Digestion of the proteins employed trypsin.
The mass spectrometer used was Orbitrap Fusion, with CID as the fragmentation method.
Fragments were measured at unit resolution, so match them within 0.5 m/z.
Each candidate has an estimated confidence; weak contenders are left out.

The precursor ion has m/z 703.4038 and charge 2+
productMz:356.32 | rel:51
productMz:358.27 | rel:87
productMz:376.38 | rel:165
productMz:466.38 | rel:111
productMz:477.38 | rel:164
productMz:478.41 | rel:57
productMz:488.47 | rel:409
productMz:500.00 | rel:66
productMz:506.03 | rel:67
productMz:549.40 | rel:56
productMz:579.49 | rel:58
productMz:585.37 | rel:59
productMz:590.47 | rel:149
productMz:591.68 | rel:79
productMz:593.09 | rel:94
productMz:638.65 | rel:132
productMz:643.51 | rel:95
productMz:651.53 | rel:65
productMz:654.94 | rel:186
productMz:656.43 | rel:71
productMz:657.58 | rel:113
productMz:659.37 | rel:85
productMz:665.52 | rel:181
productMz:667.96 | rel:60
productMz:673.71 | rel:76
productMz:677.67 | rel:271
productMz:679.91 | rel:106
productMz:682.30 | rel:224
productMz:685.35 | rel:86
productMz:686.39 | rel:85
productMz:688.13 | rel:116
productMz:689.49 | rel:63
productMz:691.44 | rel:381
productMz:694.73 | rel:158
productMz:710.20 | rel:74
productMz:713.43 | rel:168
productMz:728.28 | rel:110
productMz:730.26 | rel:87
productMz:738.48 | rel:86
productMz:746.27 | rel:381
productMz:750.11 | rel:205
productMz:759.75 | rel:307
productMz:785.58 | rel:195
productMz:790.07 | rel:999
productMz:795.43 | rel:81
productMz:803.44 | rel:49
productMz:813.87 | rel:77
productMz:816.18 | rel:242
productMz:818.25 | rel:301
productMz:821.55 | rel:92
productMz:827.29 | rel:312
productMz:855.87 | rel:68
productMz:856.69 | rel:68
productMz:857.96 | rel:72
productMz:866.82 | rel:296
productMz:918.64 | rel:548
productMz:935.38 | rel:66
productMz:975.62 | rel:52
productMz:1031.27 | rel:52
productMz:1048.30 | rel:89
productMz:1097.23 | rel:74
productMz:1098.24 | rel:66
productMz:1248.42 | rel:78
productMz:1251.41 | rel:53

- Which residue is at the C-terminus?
  R = arginine.

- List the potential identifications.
  (+229.16)-QLNAFDISLR
P(correct): 99%
Could also be: none close

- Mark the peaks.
    488.47 y4
  821.55 y7
  358.27 b1
  656.43 b4
  918.64 b6
  638.65 b4-H2O
  785.58 b5-H2O
  694.73 precursor-H2O²⁺

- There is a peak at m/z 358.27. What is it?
  The peak at m/z 358.27 comes from b1, that is, the first residue (Q), charge 1+.

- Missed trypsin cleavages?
  None were missed.

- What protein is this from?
  Phosphatidylinositol 3,4,5-trisphosphate 5-phosphatase 2 (INPPL1, O15357), residues 589 to 598.